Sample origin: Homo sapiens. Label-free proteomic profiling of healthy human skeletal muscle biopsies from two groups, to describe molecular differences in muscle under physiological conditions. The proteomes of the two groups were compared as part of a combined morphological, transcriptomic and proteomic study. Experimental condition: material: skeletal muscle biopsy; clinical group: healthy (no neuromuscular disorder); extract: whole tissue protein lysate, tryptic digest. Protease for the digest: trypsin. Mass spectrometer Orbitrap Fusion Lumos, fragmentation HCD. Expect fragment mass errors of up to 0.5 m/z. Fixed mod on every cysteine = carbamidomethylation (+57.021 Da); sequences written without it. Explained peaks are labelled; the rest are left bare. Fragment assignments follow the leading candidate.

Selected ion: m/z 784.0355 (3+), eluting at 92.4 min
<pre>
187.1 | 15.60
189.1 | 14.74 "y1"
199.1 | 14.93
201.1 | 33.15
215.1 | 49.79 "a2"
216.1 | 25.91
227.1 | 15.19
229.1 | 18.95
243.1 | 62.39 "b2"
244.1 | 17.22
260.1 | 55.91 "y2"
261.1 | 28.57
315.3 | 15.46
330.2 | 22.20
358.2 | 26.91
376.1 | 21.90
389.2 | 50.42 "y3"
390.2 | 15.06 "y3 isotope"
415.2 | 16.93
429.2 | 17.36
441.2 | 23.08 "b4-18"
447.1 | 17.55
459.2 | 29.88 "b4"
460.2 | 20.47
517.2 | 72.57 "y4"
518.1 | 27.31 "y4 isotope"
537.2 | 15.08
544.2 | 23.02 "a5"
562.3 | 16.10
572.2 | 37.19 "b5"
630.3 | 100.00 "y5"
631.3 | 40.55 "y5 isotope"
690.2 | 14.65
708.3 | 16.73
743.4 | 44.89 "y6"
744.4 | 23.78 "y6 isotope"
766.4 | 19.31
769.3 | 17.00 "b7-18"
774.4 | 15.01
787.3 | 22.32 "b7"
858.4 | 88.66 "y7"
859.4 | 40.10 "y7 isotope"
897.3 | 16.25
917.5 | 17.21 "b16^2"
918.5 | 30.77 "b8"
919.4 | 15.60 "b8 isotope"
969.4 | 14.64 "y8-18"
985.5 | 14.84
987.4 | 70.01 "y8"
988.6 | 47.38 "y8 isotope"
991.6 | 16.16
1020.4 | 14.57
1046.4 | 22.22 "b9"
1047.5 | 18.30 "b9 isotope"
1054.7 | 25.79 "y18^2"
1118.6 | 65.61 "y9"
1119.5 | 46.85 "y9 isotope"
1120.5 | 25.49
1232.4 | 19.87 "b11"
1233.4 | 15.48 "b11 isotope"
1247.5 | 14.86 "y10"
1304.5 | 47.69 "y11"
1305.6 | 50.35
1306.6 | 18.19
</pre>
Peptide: LETDISQMQGEMEDILQEAR(+14.02)
Reliability: very likely, 85%
Alternatives: none
Elemental formula: C96H160N26O38S2
Precursor error: +0.8 ppm
Intensity explained: 69%
Cleavages seen: 16 of 19
From protein: Myosin-2 (MYH2, Q9UKX2)
Organism: Homo sapiens
Residues whose order the peaks leave open: L1-E2, T3-D4, S6-Q7